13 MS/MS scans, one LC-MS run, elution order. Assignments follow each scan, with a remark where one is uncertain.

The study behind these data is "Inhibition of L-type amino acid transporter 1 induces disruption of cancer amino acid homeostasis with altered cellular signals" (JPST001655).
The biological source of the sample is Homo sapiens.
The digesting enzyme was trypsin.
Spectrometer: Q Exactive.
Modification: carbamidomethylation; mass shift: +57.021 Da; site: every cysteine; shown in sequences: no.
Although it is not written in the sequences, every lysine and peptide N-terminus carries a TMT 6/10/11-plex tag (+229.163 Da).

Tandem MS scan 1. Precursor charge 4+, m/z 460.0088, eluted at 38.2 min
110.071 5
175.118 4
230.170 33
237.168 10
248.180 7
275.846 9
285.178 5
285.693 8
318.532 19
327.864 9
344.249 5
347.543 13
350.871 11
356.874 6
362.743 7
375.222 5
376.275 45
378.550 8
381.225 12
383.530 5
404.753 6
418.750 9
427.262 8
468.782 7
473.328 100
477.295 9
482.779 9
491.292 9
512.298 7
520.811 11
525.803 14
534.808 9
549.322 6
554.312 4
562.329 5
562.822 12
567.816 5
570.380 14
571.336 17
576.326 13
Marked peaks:
376.275  y1 +K
473.328  y2 +P
237.168  y2^2+
570.380  y3 +P
285.693  y3^2+
362.743  b4-H3PO4^2+
427.262  b5-H3PO4^2+
491.292  b6-H3PO4^2+
534.808  b7-H3PO4^2+
230.170  cleaved tag
Top hit: RLS(+79.97)REQSTPPK, 98%

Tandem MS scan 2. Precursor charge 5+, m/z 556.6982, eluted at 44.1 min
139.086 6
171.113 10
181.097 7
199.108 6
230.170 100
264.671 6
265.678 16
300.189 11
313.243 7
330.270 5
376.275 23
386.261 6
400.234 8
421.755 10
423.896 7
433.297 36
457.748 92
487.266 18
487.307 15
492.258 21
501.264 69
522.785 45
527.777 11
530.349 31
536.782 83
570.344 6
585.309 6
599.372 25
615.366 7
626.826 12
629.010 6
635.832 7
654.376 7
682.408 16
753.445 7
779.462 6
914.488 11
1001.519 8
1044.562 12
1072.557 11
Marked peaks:
376.275  y1 +K
433.297  y2 +G
530.349  y3 +P
265.678  y3^2+
400.234  b5^2+
914.488  b6 +D
457.748  b6^2+
1001.519  b7 +S
501.264  b7^2+
1072.557  b8 +A
536.782  b8^2+
585.309  b9^2+ +P
635.832  b10^2+ +T
629.010  b13^3+ +QEK
599.372  y4-H3PO4
300.189  y4-H3PO4^2+
654.376  b4-NH3
492.258  b7-H2O^2+
527.777  b8-H2O^2+
626.826  b10-H2O^2+
1044.562  a8
171.113  PT-CO internal
181.097  PT-H2O internal
199.108  PT internal
487.307  EK internal
615.366  QEK internal
230.170  cleaved tag
Top hit: RVGEQDSAPTQEKPTS(+79.97)PGK, 98%

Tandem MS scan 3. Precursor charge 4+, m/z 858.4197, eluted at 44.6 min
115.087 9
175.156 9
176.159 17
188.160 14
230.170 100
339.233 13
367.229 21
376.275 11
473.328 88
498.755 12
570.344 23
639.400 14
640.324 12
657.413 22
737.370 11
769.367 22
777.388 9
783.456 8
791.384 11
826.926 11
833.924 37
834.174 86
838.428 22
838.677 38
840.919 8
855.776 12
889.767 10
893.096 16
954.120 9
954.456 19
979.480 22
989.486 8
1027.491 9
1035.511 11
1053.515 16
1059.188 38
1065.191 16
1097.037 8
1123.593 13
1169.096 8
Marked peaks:
376.275  y1 +K
473.328  y2 +P
657.413  y4 +PS
367.229  b1 +H
640.324  b4 +GSE
769.367  b5 +E
498.755  b7^2+ +AR
791.384  b12^2+
840.919  b13^2+ +V
1027.491  b18^2+
737.370  b19^3+ +R
639.400  y4-H2O
783.456  y6-H3PO4
1123.593  y10-H3PO4
826.926  y16-H3PO4^2+
1169.096  y22-H3PO4^2+
979.480  b7-NH3
1097.037  b19-NH3^2+
339.233  a1
833.924  precursor-H3PO4^4+
230.170  cleaved tag
834.174  precursor-H3PO4^4+ M+1
Top hit: HGSEEARPQSCLVGSATGRPGGEGS(+79.97)PSPK, 70%; alternatively HGSEEARPQSCLVGSATGRPGGEGSPS(+79.97)PK, 15%
Too few site-determining ions to place the modification firmly.

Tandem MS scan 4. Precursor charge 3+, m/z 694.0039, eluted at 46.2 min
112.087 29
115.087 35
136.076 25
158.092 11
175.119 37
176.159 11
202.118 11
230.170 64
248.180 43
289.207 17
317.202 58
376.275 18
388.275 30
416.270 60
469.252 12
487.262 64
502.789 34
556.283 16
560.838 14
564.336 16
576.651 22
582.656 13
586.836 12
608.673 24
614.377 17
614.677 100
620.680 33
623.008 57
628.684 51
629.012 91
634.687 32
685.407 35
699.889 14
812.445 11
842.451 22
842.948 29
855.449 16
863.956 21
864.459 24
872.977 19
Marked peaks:
175.119  y1 +R
487.262  y5
317.202  b1 +S
416.270  b2 +V
685.407  b5 +PTA
502.789  b7^2+ +YR
158.092  y1-NH3
469.252  y5-H2O
556.283  y6-H3PO4
586.836  b9-H3PO4^2+
289.207  a1
388.275  a2
112.087  imm. R-NH3
136.076  imm. Y
230.170  cleaved tag
Top hit: SVPTAYRVS(+79.97)RS(+79.97)PGASR, 90%; alternatively SVPTAY(+79.97)RVSRS(+79.97)PGASR, 5%
Too few site-determining ions to place the modification firmly.

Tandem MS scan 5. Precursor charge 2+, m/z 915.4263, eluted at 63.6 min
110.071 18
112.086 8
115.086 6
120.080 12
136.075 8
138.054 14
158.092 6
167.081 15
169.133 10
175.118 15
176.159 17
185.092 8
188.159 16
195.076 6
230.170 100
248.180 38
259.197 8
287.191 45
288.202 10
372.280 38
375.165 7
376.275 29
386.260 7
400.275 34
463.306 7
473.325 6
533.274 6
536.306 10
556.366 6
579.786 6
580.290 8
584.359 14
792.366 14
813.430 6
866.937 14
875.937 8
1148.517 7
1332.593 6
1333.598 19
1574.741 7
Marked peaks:
175.118  y1 +R
287.191  b1 +G
400.275  b2 +L
584.359  b4 +PS
158.092  y1-NH3
1148.517  y11-H3PO4
1332.593  y13-H3PO4
259.197  a1
372.280  a2
556.366  a4
375.165  PYN internal
112.086  imm. R-NH3
136.075  imm. Y
230.170  cleaved tag
Top hit: GLPSPYNMSSAPGS(+79.97)R, 25%; alternatively GLPSPYNMS(+79.97)SAPGSR, 25%; alternatively GLPS(+79.97)PYNMSSAPGSR, 15%; alternatively GLPSPYNMSS(+79.97)APGSR, 15%; alternatively other, 20%
Too few site-determining ions to place the modification firmly.

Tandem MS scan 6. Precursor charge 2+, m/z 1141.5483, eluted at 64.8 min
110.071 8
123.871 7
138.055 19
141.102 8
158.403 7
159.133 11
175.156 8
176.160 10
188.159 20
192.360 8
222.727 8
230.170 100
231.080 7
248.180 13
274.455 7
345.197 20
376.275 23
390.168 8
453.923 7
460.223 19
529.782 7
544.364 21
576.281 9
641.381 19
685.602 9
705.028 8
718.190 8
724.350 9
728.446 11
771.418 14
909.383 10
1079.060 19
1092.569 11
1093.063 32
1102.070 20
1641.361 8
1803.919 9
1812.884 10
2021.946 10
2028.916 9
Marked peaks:
376.275  y1 +K
544.364  y3 +PA
728.446  y5 +PS
345.197  b1 +D
460.223  b2 +D
909.383  b7
1092.569  precursor-H3PO4^2+
230.170  cleaved tag
Top hit: DDGSSMSFY(+79.97)VRPSPAK, 70%; alternatively DDGSSMSFYVRPS(+79.97)PAK, 5%; alternatively DDGS(+79.97)SMSFYVRPSPAK, 5%; alternatively other, 20%
Too few site-determining ions to place the modification firmly.

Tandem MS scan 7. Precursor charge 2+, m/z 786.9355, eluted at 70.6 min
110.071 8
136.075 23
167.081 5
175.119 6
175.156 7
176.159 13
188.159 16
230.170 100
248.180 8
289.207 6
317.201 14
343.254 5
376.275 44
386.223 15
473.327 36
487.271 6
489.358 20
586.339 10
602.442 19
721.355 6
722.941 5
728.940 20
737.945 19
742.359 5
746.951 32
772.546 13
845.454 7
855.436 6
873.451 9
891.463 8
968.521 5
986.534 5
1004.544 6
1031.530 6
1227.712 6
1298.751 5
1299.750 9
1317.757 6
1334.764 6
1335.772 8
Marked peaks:
376.275  y1 +K
489.358  y2 +L
602.442  y3 +L
772.546  y5 +GL
317.201  b1 +S
386.223  b2-H3PO4
487.271  b3-H3PO4
873.451  b7-H3PO4
986.534  b8-H3PO4
289.207  a1
737.945  precursor-H3PO4^2+
230.170  cleaved tag
Top hit: SS(+79.97)TSEGLLLK, 70%; alternatively SST(+79.97)SEGLLLK, 20%; alternatively SSTS(+79.97)EGLLLK, 10%
Too few site-determining ions to place the modification firmly.

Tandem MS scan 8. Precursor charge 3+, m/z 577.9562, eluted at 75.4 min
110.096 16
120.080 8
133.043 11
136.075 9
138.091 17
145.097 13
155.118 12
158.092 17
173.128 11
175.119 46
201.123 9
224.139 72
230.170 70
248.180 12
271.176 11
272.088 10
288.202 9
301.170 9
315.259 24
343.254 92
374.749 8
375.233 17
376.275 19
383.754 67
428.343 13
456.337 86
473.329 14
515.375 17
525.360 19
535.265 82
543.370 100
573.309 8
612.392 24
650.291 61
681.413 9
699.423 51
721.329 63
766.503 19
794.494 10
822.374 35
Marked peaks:
175.119  y1 +R
288.202  y2 +L
375.233  y3 +S
535.265  y4 +C
650.291  y5 +D
721.329  y6 +A
822.374  y7 +T
343.254  b1 +L
456.337  b2 +L
543.370  b3 +S
158.092  y1-NH3
271.176  y2-NH3
525.360  b3-H2O
612.392  b4-H2O
699.423  b5-H3PO4
315.259  a1
428.343  a2
515.375  a3
173.128  LS-CO internal
201.123  LS internal
133.043  imm. C(cam)
230.170  cleaved tag
Top hit: LLSSS(+79.97)LTADCSLR, 50%; alternatively LLSS(+79.97)SLTADCSLR, 45%
Too few site-determining ions to place the modification firmly.

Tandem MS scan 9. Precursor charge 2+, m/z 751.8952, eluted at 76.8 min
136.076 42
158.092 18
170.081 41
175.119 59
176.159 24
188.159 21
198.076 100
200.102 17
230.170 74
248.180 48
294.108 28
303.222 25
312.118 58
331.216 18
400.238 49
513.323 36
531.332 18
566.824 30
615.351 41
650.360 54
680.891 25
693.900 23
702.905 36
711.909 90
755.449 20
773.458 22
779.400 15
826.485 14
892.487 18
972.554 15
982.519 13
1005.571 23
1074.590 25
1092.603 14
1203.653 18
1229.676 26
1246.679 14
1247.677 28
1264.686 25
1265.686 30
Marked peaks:
175.119  y1 +R
650.360  y5
779.400  y6 +E
892.487  y7 +I
1005.571  y8 +I
331.216  b1 +T
158.092  y1-NH3
1074.590  y9-H3PO4
400.238  b2-H3PO4
513.323  b3-H3PO4
755.449  b5-H3PO4
826.485  b6-H3PO4
303.222  a1
702.905  precursor-H3PO4^2+
136.076  imm. Y
230.170  cleaved tag
Top hit: TS(+79.97)IIEAQYLR, 95%

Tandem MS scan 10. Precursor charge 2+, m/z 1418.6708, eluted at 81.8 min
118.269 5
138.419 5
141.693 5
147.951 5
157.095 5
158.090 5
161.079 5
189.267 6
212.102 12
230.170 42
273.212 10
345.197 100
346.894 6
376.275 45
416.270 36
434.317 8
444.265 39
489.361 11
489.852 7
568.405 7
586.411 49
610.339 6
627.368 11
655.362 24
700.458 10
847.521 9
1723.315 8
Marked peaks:
376.275  y1 +K
489.361  y2 +L
586.411  y3 +P
700.458  y4 +N
847.521  y5 +F
345.197  b1 +D
444.265  b2 +V
655.362  b4 +PN
568.405  y3-H2O
416.270  a2
627.368  a4
212.102  PN internal
230.170  cleaved tag
Top hit: DVPNPNQDDDDDEGFSFNPLK, 90%

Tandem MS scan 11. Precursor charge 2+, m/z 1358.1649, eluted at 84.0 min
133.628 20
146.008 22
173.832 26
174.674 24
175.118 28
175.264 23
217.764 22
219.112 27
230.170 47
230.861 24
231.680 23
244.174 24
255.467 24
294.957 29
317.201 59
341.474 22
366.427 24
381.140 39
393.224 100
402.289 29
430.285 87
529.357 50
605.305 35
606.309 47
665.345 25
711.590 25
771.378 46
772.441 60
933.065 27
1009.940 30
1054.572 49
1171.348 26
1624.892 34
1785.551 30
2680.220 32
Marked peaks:
175.118  y1 +R
393.224  y3 +AF
605.305  y5 +PD
317.201  b1 +S
430.285  b2 +L
529.357  b3 +V
772.441  b5 +QD
771.378  y7-H3PO4
1054.572  y10-H3PO4
402.289  a2
219.112  AF internal
230.170  cleaved tag
Top hit: SLVQDSLSTNSSDLVAPS(+79.97)PDAFR, 90%

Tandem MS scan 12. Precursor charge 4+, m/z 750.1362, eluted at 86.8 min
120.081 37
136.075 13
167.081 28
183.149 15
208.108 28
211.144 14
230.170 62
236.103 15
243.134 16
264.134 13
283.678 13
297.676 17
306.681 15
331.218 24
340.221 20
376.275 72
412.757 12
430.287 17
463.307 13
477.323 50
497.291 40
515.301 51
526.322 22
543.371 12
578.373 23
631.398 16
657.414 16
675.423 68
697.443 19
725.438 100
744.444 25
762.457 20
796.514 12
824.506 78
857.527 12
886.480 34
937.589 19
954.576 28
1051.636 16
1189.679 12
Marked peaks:
376.275  y1 +K
477.323  y2 +T
578.373  y3 +T
675.423  y4 +P
331.218  b1 +T
515.301  b3 +PS
725.438  b5 +PL
824.506  b6 +V
937.589  b7 +L
657.414  y4-H2O
744.444  y5-H3PO4
857.527  y6-H3PO4
954.576  y7-H3PO4
1051.636  y8-H3PO4
526.322  y8-H3PO4^2+
497.291  b3-H2O
697.443  a5
796.514  a6
183.149  PL-CO internal
211.144  PL internal
243.134  LE internal
230.170  cleaved tag
Top hit: TPSPLVLEGTIEQSS(+79.97)PPLS(+79.97)PTTK, 65%; alternatively TPSPLVLEGT(+79.97)IEQSSPPLS(+79.97)PTTK, 20%; alternatively TPSPLVLEGTIEQS(+79.97)SPPLS(+79.97)PTTK, 15%
Too few site-determining ions to place the modification firmly.

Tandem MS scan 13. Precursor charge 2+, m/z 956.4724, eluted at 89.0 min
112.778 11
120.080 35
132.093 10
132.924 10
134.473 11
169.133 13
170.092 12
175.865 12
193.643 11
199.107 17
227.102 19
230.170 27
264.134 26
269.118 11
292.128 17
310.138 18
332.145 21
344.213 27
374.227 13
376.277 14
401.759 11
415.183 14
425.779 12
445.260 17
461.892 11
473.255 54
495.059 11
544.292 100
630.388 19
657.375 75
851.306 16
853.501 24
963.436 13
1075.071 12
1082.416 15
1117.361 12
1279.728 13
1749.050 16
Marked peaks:
332.145  y3 +PES
344.213  b1 +N
473.255  b2 +E
544.292  b3 +A
657.375  b4 +L
853.501  b6 +PV
415.183  y4-H3PO4
445.260  a2
199.107  PE-CO internal
227.102  PE internal
120.080  imm. F
230.170  cleaved tag
Top hit: NEALPVTLGFQT(+79.97)PES, 95%